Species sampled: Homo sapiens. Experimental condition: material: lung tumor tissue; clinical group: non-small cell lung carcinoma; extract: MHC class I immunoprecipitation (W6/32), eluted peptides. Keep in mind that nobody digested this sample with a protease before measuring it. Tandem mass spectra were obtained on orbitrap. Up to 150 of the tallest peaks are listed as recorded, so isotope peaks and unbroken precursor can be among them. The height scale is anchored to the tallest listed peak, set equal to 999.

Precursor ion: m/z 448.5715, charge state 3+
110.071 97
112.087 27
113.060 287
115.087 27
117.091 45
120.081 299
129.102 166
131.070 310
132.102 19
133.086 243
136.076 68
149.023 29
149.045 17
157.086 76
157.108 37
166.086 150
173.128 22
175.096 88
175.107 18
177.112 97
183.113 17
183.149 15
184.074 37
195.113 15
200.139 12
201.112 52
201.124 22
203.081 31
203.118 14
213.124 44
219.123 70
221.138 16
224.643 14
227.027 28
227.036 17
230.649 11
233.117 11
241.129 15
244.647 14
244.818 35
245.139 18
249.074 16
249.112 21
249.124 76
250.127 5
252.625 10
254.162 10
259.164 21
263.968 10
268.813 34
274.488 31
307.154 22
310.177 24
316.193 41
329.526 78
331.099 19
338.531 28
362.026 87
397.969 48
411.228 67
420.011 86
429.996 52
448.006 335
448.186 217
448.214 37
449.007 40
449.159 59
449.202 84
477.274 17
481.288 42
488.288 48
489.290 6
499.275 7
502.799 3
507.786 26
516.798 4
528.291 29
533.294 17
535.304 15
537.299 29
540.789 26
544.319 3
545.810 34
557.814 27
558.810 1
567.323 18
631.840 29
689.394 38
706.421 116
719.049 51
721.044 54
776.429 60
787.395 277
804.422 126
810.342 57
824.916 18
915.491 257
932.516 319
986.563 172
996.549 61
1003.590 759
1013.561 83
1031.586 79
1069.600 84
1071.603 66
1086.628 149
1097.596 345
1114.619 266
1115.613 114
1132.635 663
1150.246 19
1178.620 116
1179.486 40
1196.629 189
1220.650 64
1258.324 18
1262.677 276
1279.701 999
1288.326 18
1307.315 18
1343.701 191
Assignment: RRYGRDKVM[+15.9949]F (very strong, 99%)
PTMs: oxidation on M9 | Calculated monoisotopic mass: 1342.6928 Da | Precursor error: -0.1 ppm | Bonds covered: 7 of 9 | Species: Homo sapiens | Observed mass: 1342.693 Da
Fragment annotation: y1 166.086 | b2²⁺ 157.108 | b4 533.294 | b5 689.394 | b6 804.422 | b7 932.516 | b8 1031.586 | b9 1178.620 | y2-CH4SO 249.124 | b6-NH3 787.395 | b7-NH3 915.491 | b8-NH3²⁺ 507.786 | b9-CH4SO 1114.619 | a6 776.429 | a8 1003.590 | prec 1343.701 | imm. R-NH3 112.087 | imm. F 120.081 | imm. Y 136.076 | y2-CH4SO isotope 250.127 | b9-CH4SO isotope 1115.613